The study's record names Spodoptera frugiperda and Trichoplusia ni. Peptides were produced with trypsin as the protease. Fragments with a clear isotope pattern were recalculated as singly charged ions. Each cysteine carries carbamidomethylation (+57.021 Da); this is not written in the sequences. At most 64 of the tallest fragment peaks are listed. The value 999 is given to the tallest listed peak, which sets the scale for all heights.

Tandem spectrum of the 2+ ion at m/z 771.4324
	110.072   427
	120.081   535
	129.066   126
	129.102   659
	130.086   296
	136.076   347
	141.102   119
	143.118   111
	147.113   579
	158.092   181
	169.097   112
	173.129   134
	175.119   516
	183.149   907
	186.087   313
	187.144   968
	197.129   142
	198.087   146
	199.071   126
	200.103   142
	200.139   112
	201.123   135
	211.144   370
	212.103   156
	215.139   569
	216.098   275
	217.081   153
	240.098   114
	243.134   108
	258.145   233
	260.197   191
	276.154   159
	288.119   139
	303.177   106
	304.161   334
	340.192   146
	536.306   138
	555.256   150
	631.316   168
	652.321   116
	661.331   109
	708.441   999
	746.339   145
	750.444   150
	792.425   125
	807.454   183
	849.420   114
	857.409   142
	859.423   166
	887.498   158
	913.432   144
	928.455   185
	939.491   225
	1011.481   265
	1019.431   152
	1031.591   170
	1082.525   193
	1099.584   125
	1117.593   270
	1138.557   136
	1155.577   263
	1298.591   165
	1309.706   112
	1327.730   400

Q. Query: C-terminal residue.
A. Lysine [K].

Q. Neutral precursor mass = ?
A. It comes to 1540.850 Da, via (m/z − 1.00728) × 2.

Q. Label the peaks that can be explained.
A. y1 +K at 147.11; y2 +E at 276.15; y4 +FI at 536.31; y6 +TL at 750.44; y7 +H at 887.50; y9 +ET at 1117.59; y11 +PI at 1327.73; b2 +TL at 215.14; b7 at 792.43; y1-H2O at 129.10; y1-NH3 at 130.09; y2-H2O at 258.15; y9-H2O at 1099.58; y11-H2O at 1309.71; b2-H2O at 197.13; a2 at 187.14; immonium H at 110.07; immonium F at 120.08

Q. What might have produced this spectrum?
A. TLPIETHTLFIEK, probability 99%

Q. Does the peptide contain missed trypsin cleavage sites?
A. The peptide contains none.

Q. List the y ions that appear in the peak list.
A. y1, y2, y4, y6, y7, y9 and y11.